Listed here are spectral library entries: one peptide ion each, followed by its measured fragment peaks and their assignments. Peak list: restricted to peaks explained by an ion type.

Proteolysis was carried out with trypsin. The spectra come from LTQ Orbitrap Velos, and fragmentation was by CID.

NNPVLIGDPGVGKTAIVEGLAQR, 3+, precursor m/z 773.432
303.1768;7 (y2)
374.2147;20 (y3)
408.1854;8 (b4-NH3)
425.2146;10 (b4)
487.2962;9 (y4)
521.2722;16 (b5-NH3)
538.2977;20 (b5)
544.3199;66 (y5)
621.8552;7 (y12(2+))
634.3572;17 (b6-NH3)
651.3815;52 (b6)
673.3612;32 (y6)
697.4041;54 (y21(3+))
708.4036;13 (b7)
717.3900;31 (b15(2+))
748.4319;40 (y15(2+))
748.9322;42 (y15(2+) M+1)
755.4039;5 (y7-NH3)
805.9481;14 (y16(2+))
814.9608;5 (b17-NH3(2+))
823.4578;22 (b17(2+))
825.4517;5 (y17-H2O(2+))
834.4565;100 (y17(2+))
885.5162;32 (y8)
887.9863;36 (b18(2+))
890.9988;46 (y18(2+))
916.5010;12 (b19(2+))
947.5413;33 (y19(2+))
973.0408;19 (b20(2+))
997.0787;5 (y20(2+))
1008.5618;17 (b21(2+))
1045.6019;80 (y21(2+))
1072.5852;9 (b22(2+))
P(correct): 0.99

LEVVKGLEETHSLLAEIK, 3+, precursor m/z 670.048
243.1340;11 (b2)
260.1964;23 (y2)
342.2020;22 (b3)
441.2692;9 (b4)
455.7699;10 (y8(2+))
506.2959;24 (y9(2+))
561.8112;8 (y10-H2O(2+))
570.8182;11 (y10(2+))
589.3398;47 (y16(3+))
618.3334;13 (b11(2+))
632.3576;8 (y17(3+))
718.3906;8 (b13(2+))
720.3893;63 (y13(2+))
773.4778;28 (y7)
774.9379;10 (b14(2+))
775.4254;9 (y14-H2O(2+))
784.4350;27 (y14(2+))
810.4595;12 (b15(2+))
833.9784;30 (y15(2+))
865.9670;21 (b16-H2O(2+))
868.5161;9 (b8)
874.9741;100 (b16(2+))
883.5057;33 (y16(2+))
931.5280;9 (b17(2+))
997.5491;11 (b9)
P(correct): 0.99

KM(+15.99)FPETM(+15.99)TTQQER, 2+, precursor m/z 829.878
423.2055;2 (b3)
432.2178;1 (y3)
560.2758;1 (y4)
618.7791;5 (y10(2+))
649.2995;2 (b5)
661.3208;1 (y5)
692.3117;3 (y11(2+))
762.3709;2 (y6)
797.8787;100 (p-CH4SO(2+))
1010.4543;3 (y8)
1236.5498;10 (y10)
1383.6194;5 (y11)
P(correct): 0.99

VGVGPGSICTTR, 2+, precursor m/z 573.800
175.1189;4 (y1)
214.1182;5 (int(GVG))
238.1552;3 (b3-H2O)
256.1654;9 (b3)
276.1667;3 (y2)
285.1917;19 (a4)
313.1867;28 (b4)
377.2137;5 (y3)
408.7056;2 (y8-H2O(2+))
410.2418;2 (b5)
417.7099;31 (y8(2+))
437.2151;7 (y9-H2O(2+))
446.2212;90 (y9(2+))
449.2494;5 (b6-H2O)
467.2603;5 (b6)
480.2234;23 (y4)
486.7502;6 (y10-H2O(2+))
495.7554;78 (y10(2+))
515.2592;2 (y11-H2O(2+))
524.2661;27 (y11(2+))
536.2819;6 (b7-H2O)
554.2950;5 (b7)
564.7939;78 (p-H2O(2+))
593.3070;17 (y5)
649.3669;7 (b8-H2O)
667.3757;8 (b8)
680.3381;12 (y6)
737.3594;7 (y7)
770.3834;2 (b9)
834.4131;100 (y8)
891.4345;71 (y9)
990.5087;2 (y10)
P(correct): 0.99